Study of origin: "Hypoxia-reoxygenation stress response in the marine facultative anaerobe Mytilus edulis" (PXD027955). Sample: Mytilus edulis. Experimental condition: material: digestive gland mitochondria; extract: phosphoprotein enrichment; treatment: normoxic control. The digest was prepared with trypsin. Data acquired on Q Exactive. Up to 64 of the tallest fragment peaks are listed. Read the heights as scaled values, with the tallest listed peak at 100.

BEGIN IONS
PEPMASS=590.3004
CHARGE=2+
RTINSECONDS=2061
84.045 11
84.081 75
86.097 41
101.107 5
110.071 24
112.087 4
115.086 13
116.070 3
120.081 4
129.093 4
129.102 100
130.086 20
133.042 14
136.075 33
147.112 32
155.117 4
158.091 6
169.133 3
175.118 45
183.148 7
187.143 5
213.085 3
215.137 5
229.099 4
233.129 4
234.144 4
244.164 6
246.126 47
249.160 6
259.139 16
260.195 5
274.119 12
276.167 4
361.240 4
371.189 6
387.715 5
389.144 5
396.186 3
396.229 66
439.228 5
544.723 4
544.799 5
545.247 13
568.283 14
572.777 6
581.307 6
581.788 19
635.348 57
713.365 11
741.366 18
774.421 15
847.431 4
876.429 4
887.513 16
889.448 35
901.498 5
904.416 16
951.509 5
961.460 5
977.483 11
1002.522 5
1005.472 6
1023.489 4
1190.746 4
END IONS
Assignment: C(cam)LDRPVYTR (0.99)
Mods: carbamidomethylation on C1
Chemical formula: C50H82N16O15S
Residues whose order the peaks leave open: C1-L2, P5-V6
Peak identities: imm L/I (86.097), imm R-NH3 (112.087), a1 (133.042), imm Y (136.075), y1-NH3 (158.091), y1 (175.118), a2 (246.126), y2-NH3 (259.139), b2 (274.119), y2 (276.167), b6++ (371.189), y6-NH3++ (387.715), b3 (389.144), y6++ (396.229), y3 (439.228), b4 (545.247), precursor-NH3++ (581.788), y5 (635.348), b6 (741.366), y6-NH3 (774.421), y7-NH3 (889.448), a8 (977.483), y8-NH3 (1002.522), b8 (1005.472)